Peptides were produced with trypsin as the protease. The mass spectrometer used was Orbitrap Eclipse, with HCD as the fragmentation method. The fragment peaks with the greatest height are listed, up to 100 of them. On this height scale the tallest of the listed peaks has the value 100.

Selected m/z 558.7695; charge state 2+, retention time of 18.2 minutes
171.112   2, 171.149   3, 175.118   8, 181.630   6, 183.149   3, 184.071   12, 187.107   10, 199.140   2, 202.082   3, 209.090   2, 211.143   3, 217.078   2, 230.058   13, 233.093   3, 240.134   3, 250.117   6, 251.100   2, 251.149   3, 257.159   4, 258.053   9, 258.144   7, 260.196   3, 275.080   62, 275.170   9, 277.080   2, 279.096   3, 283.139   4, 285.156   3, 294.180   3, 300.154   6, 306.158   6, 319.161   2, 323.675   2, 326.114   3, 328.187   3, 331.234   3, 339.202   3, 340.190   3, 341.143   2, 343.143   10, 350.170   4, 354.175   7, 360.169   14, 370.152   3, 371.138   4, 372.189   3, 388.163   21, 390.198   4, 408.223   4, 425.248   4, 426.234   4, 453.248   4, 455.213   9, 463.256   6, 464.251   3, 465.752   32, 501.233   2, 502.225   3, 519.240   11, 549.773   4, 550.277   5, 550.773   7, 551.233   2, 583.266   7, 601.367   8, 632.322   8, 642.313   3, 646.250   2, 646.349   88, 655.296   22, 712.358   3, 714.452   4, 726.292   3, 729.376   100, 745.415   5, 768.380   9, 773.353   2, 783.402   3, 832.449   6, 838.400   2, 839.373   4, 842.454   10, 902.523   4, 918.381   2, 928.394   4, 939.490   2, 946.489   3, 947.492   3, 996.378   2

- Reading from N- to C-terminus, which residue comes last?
  K, lysine.

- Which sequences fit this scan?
  C[+57.0215]NIPIEDQK
Posterior probability: 0.99

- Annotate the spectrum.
  * 275.170 = y2
* 390.198 = y3
* 519.240 = y4
* 632.322 = y5
* 729.376 = y6
* 842.454 = y7
* 275.080 = b2
* 388.163 = b3
* 257.159 = y2-H2O
* 258.144 = y2-NH3
* 372.189 = y3-H2O
* 501.233 = y4-H2O
* 258.053 = b2-NH3
* 370.152 = b3-H2O
* 371.138 = b3-NH3
* 360.169 = a3
* 455.213 = int(PIED)
* 583.266 = int(PIEDQ)
Likely co-fragmented peptide: GLNSVPSSTVR (2+), giving b2 171.112, y1 175.118, b3 285.156, y6 646.349, y7 745.415, y8 832.449, y9 946.489